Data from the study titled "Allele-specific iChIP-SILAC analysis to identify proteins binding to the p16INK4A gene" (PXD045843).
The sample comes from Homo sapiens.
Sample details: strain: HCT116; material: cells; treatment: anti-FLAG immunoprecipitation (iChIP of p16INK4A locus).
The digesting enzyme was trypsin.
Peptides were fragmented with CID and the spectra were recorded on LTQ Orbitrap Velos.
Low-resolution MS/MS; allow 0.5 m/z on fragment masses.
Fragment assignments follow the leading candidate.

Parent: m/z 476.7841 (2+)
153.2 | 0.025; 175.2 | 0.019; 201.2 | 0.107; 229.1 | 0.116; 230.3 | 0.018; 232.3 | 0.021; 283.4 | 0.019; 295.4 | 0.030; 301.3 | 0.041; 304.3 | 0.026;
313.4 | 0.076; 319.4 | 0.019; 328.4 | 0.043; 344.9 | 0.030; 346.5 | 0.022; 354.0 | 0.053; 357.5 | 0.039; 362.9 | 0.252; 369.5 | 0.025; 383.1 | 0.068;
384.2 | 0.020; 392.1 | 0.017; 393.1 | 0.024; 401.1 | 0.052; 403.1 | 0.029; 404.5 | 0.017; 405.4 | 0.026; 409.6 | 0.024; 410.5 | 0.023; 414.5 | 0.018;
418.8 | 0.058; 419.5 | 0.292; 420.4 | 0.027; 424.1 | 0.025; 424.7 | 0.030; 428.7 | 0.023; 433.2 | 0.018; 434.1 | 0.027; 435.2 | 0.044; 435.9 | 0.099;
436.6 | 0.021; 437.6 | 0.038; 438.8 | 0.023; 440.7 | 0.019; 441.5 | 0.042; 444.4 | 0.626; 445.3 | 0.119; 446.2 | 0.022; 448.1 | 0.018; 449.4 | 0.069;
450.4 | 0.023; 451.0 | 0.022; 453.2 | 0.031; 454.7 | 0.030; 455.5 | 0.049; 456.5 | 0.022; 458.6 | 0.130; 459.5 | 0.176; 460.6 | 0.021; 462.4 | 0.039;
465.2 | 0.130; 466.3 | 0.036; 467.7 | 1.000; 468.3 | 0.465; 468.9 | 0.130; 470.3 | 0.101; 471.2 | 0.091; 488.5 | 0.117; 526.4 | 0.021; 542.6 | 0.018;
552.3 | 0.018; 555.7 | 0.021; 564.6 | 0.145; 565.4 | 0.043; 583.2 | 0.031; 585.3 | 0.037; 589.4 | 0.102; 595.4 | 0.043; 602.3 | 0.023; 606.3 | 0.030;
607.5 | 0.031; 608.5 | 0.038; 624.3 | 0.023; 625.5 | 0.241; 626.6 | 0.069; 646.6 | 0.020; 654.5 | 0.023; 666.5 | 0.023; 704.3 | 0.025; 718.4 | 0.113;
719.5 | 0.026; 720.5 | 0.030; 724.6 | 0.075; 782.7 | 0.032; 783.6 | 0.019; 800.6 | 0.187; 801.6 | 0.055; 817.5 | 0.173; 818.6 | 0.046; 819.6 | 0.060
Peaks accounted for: y1 153.2 | a2 201.2 | b2 229.1 | b3 328.4 | y6++ 362.9 | y7++ 419.5 | b4 465.2 | b4 isotope 466.3 | precursor-H2O++ 467.7 | y4 488.5 | y5-H2O 607.5 | y5 625.5 | y5 isotope 626.6 | b6 666.5 | y6 724.6 | b7 800.6 | b7 isotope 801.6 | y7-H2O 819.6
Potential peptides:
#1 DLVHSNK(+6.02)K(+6.02) - 0.99
Modified residues: a heavy SILAC label on K7 and a heavy SILAC label on K8
Formula: C28[13C]12H69N13O13
Precursor mass error: -0.4 ppm
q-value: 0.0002
Protein's organism: Homo sapiens
Order taken from the database: S5-N6